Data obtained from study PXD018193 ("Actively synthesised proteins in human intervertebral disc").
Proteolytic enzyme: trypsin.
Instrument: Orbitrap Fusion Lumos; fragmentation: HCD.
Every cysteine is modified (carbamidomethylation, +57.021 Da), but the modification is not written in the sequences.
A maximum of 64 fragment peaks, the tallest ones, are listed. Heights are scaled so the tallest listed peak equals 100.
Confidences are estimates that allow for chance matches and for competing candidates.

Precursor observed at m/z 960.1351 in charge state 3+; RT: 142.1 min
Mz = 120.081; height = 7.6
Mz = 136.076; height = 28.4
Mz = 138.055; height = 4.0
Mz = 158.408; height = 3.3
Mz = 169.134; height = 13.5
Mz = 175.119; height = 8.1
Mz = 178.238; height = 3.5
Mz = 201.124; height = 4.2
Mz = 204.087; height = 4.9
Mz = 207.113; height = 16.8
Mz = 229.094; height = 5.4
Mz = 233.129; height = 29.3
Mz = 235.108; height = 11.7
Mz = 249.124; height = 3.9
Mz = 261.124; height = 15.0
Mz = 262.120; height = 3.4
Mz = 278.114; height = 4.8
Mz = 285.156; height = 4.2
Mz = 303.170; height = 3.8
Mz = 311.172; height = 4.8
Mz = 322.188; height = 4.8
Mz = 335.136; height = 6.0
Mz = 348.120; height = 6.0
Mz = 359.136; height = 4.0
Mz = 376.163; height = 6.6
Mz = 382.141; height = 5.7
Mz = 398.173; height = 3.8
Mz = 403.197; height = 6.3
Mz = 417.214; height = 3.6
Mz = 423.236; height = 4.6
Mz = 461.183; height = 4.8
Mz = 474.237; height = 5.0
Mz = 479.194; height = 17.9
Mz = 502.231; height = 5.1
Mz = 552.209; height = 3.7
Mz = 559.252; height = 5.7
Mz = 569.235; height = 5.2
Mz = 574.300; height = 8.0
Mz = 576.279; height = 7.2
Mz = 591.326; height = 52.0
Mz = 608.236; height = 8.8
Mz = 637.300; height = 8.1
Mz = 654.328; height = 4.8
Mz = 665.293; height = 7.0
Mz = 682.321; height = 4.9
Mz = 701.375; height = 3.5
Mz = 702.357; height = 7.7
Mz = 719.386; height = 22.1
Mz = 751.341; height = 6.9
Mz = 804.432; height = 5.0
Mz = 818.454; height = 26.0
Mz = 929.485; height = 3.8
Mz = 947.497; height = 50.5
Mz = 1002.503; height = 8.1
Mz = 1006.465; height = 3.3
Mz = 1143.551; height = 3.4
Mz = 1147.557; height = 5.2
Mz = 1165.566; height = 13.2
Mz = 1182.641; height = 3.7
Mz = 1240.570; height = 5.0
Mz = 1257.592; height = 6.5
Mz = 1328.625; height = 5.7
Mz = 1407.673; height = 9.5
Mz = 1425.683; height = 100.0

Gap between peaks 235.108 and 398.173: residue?
Peak-to-peak difference 163.065; matches tyrosine (Y), residue mass 163.063.

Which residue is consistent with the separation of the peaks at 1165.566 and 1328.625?
The step is 163.059; tyrosine (Y) has residue mass 163.063 and matches it.

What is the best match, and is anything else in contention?
AYYNGISLFNNPVPYW[Dioxidation]EVQPATFR
Assignment confidence: highly likely

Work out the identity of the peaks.
1425.683 is y(11), 591.326 is y(5), 947.497 is y(8), 233.129 is PY-CO internal, 136.076 is Y immonium, 818.454 is y(7), 719.386 is y(6), 479.194 is PYW[Dioxidation] internal, 207.113 is a(2), 261.124 is PY internal, 1165.566 is y(9), 235.108 is b(2), 1407.673 is y(11)-H2O, 608.236 is PYW[Dioxidation]E internal, 175.119 is y(1), 574.300 is y(5)-NH3, 702.357 is y(6)-NH3, 120.081 is F immonium, 665.293 is b(6)-NH3, 751.341 is b(7)-H2O, 376.163 is FNN internal, 1257.592 is b(11), 348.120 is W[Dioxidation]E internal, 335.136 is YNG internal, 1328.625 is y(10), 382.141 is YW[Dioxidation] internal, 229.094 is NN internal, 569.235 is b(5), 1147.557 is y(9)-H2O, 1240.570 is b(11)-NH3, 682.321 is b(6), 311.172 is NPV internal, 654.328 is a(6), 322.188 is y(2), 278.114 is YN internal, 423.236 is y(3), 285.156 is NGI internal, 201.124 is IS internal, 249.124 is TF internal, 398.173 is b(3), 929.485 is y(8)-H2O, 552.209 is b(5)-NH3, 417.214 is PATF internal, 701.375 is y(6)-H2O, 262.120 is FN internal, 1143.551 is b(10)

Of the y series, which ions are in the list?
y1, y2, y3, y5, y6, y7, y8, y9, y10 and y11.